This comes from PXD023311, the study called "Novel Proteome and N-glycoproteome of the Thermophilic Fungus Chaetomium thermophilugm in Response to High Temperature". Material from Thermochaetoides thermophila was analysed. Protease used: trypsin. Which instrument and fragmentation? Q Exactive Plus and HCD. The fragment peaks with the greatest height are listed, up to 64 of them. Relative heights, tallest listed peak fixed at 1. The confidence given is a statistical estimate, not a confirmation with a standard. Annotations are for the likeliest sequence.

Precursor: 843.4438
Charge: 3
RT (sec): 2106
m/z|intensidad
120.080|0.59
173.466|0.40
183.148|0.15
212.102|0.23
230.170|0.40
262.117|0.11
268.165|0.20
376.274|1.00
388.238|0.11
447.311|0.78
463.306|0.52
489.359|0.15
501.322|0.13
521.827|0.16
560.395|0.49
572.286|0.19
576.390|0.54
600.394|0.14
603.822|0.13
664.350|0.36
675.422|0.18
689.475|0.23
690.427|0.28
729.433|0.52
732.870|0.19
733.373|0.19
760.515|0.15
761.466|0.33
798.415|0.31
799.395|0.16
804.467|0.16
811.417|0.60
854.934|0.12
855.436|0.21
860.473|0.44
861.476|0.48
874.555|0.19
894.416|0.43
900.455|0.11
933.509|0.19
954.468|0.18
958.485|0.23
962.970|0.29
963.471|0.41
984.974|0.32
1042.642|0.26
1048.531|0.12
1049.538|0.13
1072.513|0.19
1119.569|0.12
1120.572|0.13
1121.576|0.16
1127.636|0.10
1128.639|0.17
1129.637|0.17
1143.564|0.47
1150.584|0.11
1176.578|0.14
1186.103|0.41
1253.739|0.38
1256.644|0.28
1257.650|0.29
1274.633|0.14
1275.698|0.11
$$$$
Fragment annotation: none made
Hits: no confident match
Precursor neutral mass: 2527.310 Da